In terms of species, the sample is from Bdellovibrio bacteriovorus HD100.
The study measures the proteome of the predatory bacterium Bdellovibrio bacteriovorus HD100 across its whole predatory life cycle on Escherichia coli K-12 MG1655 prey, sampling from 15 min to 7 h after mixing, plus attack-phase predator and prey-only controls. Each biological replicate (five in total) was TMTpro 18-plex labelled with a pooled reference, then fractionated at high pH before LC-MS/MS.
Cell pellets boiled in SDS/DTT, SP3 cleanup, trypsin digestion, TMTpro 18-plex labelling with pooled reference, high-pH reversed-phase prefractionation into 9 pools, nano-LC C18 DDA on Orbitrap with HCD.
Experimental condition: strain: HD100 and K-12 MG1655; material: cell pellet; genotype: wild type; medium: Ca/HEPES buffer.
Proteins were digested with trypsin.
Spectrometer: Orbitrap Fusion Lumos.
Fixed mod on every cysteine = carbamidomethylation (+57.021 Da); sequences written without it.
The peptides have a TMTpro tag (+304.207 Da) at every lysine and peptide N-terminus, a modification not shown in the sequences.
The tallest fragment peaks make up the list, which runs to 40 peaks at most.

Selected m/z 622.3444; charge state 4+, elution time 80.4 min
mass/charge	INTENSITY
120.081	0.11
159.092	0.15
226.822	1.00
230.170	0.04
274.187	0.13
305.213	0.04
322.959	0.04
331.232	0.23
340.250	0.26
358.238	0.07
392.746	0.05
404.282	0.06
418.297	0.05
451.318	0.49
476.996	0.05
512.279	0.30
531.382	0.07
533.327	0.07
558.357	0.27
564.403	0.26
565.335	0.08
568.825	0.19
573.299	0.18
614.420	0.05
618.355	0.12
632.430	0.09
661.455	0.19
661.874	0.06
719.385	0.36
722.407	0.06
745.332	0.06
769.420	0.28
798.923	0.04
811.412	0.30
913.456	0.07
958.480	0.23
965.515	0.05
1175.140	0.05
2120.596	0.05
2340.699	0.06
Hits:
- RLYGNDLVSDWSDPLK (confidence 0.98)
Formula: C100[13C]14H178N24[15N]4O33
Matched intensity: 39%
Bonds covered: 8 of 15
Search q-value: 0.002
Protein match: FecR protein domain-containing protein (Bd3031, Q6MIW4)
Protein's organism: Bdellovibrio bacteriovorus
Order not shown by the fragments: R1-D6, W11-D13
Fragment annotation: 159.092 W immonium, 305.213 tag ion, 331.232 y3++, 451.318 y1+, 512.279 b6++, 564.403 y2+, 568.825 b7++, 618.355 b8++, 661.455 y3+, 661.874 b9++, 719.385 b10++, 913.456 b13++